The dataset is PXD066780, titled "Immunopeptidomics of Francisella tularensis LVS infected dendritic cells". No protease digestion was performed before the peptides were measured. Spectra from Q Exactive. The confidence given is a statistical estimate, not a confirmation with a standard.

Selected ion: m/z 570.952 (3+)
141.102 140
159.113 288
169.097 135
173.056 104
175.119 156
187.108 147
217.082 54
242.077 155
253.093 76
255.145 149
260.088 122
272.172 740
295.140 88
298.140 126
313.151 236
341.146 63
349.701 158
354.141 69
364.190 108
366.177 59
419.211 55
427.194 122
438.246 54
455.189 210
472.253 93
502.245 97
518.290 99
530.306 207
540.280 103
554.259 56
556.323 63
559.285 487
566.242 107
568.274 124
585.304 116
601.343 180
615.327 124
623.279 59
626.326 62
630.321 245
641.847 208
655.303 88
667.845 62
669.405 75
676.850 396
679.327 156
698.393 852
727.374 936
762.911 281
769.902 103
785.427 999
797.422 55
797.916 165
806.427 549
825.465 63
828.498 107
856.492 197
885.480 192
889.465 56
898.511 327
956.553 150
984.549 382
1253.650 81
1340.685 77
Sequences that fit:
1. GDSVTTDHISPAGNIAR (0.99)
PTMs: none
Formula: C70H115N23O27
Calculated monoisotopic mass: 1709.8333 Da
Intensity explained: 37%
Protein match: Cytoplasmic aconitate hydratase (Aco1, P28271)
Organism: Mus musculus
Measured neutral mass: 1709.834 Da
Residues whose order the peaks leave open: G1-D2, T6-D7, G13-A16
Fragment assignments: y1 = 175.12; y5 = 530.31; y6 = 601.34; y7 = 698.39; y7++ = 349.70; y8 = 785.43; y9 = 898.51; y10++ = 518.29; y12++ = 626.33; y13++ = 676.85; y15++ = 769.90; b2 = 173.06; b3 = 260.09; y13-H2O++ = 667.85; b3-H2O = 242.08; b4-H2O = 341.15; SPAG internal = 313.15; TDH internal = 354.14; DHI internal = 366.18; TTDH internal = 455.19